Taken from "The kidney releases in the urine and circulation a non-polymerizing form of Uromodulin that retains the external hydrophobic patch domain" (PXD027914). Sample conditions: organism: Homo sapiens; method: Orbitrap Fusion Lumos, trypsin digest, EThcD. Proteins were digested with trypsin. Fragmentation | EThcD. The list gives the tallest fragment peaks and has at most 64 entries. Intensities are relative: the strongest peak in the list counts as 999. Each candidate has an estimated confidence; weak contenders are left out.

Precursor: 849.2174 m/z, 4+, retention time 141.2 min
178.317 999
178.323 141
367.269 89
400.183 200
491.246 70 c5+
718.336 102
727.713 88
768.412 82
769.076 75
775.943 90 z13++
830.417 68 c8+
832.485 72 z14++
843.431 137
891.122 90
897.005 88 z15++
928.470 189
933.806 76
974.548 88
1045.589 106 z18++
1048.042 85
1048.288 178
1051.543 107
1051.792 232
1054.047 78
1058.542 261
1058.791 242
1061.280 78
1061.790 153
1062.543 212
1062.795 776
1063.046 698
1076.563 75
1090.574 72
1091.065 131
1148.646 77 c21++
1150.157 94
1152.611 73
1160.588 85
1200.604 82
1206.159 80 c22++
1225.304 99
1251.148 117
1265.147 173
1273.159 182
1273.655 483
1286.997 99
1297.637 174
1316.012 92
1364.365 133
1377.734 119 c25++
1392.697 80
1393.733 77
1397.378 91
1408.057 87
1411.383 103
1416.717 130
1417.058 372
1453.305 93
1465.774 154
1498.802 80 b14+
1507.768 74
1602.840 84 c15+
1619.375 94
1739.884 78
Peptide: SADSLEPLQIHPLPSELKPLLDTQNQLLQR
Posterior probability: 0.90
Molecular formula: C150H249N41O48
Precursor error: +3.0 ppm
Neutral mass: 3392.840 Da